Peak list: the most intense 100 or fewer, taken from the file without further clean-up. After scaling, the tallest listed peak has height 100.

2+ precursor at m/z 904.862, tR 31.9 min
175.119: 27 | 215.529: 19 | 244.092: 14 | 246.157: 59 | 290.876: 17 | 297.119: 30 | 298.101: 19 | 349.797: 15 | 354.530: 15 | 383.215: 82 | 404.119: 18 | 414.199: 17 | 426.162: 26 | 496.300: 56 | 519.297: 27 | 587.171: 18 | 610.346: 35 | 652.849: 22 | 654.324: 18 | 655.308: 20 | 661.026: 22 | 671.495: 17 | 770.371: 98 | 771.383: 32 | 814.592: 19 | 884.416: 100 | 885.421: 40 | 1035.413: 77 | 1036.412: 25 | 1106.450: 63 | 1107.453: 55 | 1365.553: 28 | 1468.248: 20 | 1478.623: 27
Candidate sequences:
1. EANEC[+57.0215]VAC[+47.9847]NC[+57.0215]NLHAR (confidence 0.90)
Modifications: carbamidomethylation on C5, trioxidation on C8 and carbamidomethylation on C10; Formula: C67H109N25O28S3; Intensity explained: 71%; Cleavages seen: 10 of 14; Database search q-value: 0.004
Identified fragments: y1 at 175.119; y2 at 246.157; y3 at 383.215; y4 at 496.300; y5 at 610.346; y6 at 770.371; y7 at 884.416; y8 at 1035.413; y9 at 1106.450; y11 at 1365.553; b3-H2O at 297.119; b3-NH3 at 298.101; b4-H2O at 426.162; int. NE at 244.092; y7 isotope at 885.421; y8 isotope at 1036.412; y9 isotope at 1107.453

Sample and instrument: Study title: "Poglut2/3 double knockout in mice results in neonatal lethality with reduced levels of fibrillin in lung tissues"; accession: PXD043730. Sample: Mus musculus. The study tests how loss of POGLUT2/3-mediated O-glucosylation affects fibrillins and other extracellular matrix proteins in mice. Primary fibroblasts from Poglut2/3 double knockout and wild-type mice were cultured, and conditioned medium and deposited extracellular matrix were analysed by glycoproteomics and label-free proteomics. Protease for the digest: trypsin. The instrument in this experiment was Q Exactive; ions were fragmented by HCD.